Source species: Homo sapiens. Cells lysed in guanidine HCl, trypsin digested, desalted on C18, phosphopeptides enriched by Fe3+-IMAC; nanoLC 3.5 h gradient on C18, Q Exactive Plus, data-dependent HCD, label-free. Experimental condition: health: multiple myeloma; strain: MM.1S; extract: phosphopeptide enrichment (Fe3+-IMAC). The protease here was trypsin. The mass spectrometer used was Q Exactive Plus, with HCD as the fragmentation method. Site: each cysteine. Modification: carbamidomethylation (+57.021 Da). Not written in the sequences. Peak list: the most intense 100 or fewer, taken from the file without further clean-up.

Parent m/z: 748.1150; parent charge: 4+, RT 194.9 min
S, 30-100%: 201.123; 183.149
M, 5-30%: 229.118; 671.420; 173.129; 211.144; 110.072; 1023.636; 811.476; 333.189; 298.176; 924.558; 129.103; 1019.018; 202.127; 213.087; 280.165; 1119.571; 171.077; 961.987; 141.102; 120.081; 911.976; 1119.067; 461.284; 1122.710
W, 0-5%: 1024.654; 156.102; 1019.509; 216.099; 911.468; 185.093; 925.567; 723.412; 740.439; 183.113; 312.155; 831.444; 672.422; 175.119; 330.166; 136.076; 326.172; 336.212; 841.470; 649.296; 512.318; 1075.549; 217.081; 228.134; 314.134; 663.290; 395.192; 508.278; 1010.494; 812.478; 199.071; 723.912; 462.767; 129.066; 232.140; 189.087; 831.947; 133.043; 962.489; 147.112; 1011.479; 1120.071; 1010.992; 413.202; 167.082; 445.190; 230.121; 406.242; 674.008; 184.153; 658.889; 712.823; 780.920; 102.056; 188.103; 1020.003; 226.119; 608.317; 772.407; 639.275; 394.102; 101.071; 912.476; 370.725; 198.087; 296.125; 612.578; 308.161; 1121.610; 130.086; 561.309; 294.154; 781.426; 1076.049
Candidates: {"DITDPLSLNTCTDEGHVVLAS[Phospho]PLKTGR": "very strong, 99%"}
Elemental formula: C123H206N35O47PS; Precursor mass error: +1.5 ppm; Matched intensity: 79%; Protein match: 7SK snRNA methylphosphate capping enzyme (MEPCE, Q7L2J0); Residues: 234-260; Species: Homo sapiens; Measured neutral mass: 2988.431 Da; Residues the ladder does not order: D1-I2, P5-D13, E14-V17, V18-S21, P22-L23
Annotated peaks:
175.119,y1
232.140,y2
333.189,y3
461.284,y4
671.420,y6
336.212,y6^2
1121.610,y10
561.309,y10^2
772.407,y14^2
229.118,b2
330.166,b3
445.190,b4
740.439,y7-H3PO4
370.725,y7-H3PO4^2
811.476,y8-H3PO4
406.242,y8-H3PO4^2
924.558,y9-H3PO4
1023.636,y10-H3PO4
512.318,y10-H3PO4^2
1122.710,y11-H3PO4
658.889,y13-H3PO4^2
723.412,y14-H3PO4^2
780.920,y15-H3PO4^2
831.444,y16-H3PO4^2
911.468,y17-H3PO4^2
961.987,y18-H3PO4^2
1019.018,y19-H3PO4^2
1075.549,y20-H3PO4^2
1119.067,y21-H3PO4^2
312.155,b3-H2O
201.123,a2
183.149,PL-CO internal
185.093,DP-CO internal
188.103,NT-CO internal
189.087,TD-CO internal
198.087,NT-H2O internal
199.071,TD-H2O internal
211.144,PL internal
213.087,DP internal
216.099,NT internal
217.081,TD internal
228.134,LN internal
280.165,PLS-H2O internal
294.154,GHV internal
296.125,TDP-H2O internal
298.176,PLS internal
314.134,TDP internal
326.172,DPL internal
413.202,DPLS internal
102.056,Imm-E
110.072,Imm-H
133.043,Imm-C(cam)
184.153,PL-CO internal isotope
202.127,a2 isotope
230.121,b2 isotope
672.422,y6 isotope
723.912,y14-H3PO4^2 isotope
781.426,y15-H3PO4^2 isotope
812.478,y8-H3PO4 isotope
831.947,y16-H3PO4^2 isotope
911.976,y17-H3PO4^2 isotope
912.476,y17-H3PO4^2 2nd isotope
925.567,y9-H3PO4 isotope
962.489,y18-H3PO4^2 isotope
1076.049,y20-H3PO4^2 isotope
1119.571,y21-H3PO4^2 isotope
1120.071,y21-H3PO4^2 2nd isotope